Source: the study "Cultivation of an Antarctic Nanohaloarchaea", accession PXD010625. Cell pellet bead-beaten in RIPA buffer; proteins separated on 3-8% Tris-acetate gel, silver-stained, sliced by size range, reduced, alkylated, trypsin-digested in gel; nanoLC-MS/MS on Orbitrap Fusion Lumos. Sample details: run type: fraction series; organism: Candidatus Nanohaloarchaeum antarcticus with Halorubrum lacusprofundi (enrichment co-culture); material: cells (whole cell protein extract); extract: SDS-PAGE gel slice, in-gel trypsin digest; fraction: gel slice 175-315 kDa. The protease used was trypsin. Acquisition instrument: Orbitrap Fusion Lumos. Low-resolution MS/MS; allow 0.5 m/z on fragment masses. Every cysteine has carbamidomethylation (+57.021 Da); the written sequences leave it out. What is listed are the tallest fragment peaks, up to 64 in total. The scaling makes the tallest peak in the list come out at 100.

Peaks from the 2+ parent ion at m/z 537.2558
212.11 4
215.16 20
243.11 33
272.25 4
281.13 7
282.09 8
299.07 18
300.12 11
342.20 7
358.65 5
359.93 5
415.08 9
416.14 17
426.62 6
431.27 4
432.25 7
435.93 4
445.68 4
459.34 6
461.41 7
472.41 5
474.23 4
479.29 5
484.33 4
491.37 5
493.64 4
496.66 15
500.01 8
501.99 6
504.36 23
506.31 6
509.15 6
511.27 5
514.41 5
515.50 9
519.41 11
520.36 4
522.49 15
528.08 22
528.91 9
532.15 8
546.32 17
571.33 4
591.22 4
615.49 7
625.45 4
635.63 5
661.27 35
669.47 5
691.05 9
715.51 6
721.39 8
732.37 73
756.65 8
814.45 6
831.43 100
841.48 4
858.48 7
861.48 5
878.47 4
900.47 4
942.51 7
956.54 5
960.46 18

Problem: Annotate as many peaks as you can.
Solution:
272.25 → y_2
432.25 → y_3
546.32 → y_4
661.27 → y_5
732.37 → y_6
831.43 → y_7
416.14 → y_7++
960.46 → y_8
243.11 → b_2
342.20 → b_3
814.45 → y_7-NH3
942.51 → y_8-H2O
215.16 → a_2

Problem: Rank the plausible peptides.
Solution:
1. LEVADNCPR - almost certain, 99%